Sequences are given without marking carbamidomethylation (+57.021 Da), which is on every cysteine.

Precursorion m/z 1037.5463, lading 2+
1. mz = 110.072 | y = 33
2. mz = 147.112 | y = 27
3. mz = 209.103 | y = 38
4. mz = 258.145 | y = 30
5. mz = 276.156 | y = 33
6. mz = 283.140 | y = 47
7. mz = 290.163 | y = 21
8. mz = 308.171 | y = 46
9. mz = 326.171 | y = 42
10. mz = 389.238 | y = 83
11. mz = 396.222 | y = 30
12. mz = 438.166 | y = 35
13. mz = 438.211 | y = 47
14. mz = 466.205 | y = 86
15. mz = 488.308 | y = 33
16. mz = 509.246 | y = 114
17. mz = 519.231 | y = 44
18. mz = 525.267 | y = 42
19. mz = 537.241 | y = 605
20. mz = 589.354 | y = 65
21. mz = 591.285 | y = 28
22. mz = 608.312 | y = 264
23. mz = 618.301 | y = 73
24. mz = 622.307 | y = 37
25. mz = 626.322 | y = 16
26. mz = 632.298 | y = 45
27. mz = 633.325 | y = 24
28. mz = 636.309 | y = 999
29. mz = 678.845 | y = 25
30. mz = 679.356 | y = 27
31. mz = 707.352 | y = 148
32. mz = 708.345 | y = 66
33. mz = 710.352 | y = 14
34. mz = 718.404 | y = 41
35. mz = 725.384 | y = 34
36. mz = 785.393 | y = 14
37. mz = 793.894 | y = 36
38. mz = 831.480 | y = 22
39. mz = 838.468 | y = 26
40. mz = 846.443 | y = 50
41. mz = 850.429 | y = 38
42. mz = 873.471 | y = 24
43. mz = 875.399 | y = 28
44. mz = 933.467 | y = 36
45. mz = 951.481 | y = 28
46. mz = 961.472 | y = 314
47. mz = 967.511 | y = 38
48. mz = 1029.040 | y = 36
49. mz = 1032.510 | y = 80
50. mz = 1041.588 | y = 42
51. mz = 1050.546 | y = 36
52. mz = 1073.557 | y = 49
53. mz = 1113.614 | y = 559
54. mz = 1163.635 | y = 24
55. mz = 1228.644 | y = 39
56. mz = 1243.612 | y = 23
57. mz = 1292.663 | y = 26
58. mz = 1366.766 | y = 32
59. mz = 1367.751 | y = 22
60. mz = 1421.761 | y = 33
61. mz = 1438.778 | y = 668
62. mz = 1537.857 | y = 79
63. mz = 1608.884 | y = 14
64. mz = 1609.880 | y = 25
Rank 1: VGGDHAVPLDPGQLETVLEK 99%
Modifications: none
Chemical formula: C91H148N24O31
Calculated monoisotopic mass: 2073.0742 Da
From protein: Sorting nexin-11 (SNX11, Q9Y5W9)
Protein positions: 251-270
Precursor neutral mass: 2073.078 Da
Order not fixed by the main ion series: V1-D4, P8-L9, P11-Q13
Matched peaks: 110.072 [immonium H]; 147.112 [y1]; 209.103 [int. HA]; 258.145 [y2-18]; 276.156 [y2]; 283.140 [int. PGQ]; 308.171 [int. HAV]; 326.171 [int. PLD]; 389.238 [y3]; 396.222 [int. PGQL]; 438.211 [a5]; 466.205 [b5]; 488.308 [y4]; 509.246 [a6]; 519.231 [b6-18]; 525.267 [int. PGQLE]; 537.241 [b6]; 589.354 [y5]; 608.312 [a7]; 618.301 [b7-18]; 622.307 [b13^2+]; 636.309 [b7]; 678.845 [b14^2+]; 718.404 [y6]; 793.894 [b16^2+]; 831.480 [y7]; 846.443 [b9]; 873.471 [y16^2+]; 961.472 [b10]; 1029.040 [precursor-17^2+]; 1113.614 [y10]; 1228.644 [y11]; 1243.612 [b13]; 1421.761 [y13-17]; 1438.778 [y13]; 1537.857 [y14]; 1608.884 [y15]; 1609.880 [y15 iso1]

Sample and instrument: Organism of origin: Homo sapiens. For these spectra the fragmentation method was HCD.